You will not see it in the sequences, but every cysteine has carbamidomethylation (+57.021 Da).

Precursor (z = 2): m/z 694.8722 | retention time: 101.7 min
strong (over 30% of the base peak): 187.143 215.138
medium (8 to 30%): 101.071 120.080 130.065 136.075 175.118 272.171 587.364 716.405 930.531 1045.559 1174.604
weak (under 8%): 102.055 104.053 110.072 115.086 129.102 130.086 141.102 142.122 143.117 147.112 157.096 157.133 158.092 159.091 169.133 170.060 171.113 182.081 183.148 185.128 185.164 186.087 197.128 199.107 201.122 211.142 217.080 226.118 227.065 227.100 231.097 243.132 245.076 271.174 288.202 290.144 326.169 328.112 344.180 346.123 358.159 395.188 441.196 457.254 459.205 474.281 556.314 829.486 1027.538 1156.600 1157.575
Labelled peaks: y1 at 175.118, y2 at 288.202, y3 at 474.281, y4 at 587.364, y5 at 716.405, y6 at 829.486, y7 at 930.531, y8 at 1045.559, y9 at 1174.604, b2 at 215.138, b3 at 344.180, b4 at 459.205, y1-17 at 158.092, y2-17 at 271.174, y3-17 at 457.254, y9-18 at 1156.600, y9-17 at 1157.575, b2-18 at 197.128, b3-18 at 326.169, b4-18 at 441.196, a2 at 187.143, int DT at 217.080, int ED-18 at 227.065, int LE at 243.132, int ED at 245.076, int EDT-18 at 328.112, int EDT at 346.123, int LED at 358.159, immonium E at 102.055, immonium W at 159.091
Best candidate: TLEDTLEIWLR, probability 99%
Mods: none
Formula: C63H101N15O20
Error: -3.5 ppm
Share of listed intensity explained: 70%
Bonds covered: 9 of 10
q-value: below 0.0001
From protein: Valine--tRNA ligase (valS, A0A0K2GDE5)
Species: Nitrospira moscoviensis
Order taken from the database: T1-L2

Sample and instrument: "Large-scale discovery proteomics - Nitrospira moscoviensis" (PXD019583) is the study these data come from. The sample under study is from Nitrospira moscoviensis. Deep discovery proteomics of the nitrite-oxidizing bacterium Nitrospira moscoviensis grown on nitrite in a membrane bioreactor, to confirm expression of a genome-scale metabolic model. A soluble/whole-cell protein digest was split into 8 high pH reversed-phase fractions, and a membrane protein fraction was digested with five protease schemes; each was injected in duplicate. Sample conditions: run type: fraction series; strain: M-1; genome: NZ_CP011801.1; material: cells; medium: NOB mineral salts medium with nitrite; setting: membrane bioreactor, steady state; extract: soluble protein fraction, high pH reversed-phase fractionated; fraction: high pH fraction 6. Digestion of the proteins employed trypsin. Instrument of acquisition: Q Exactive.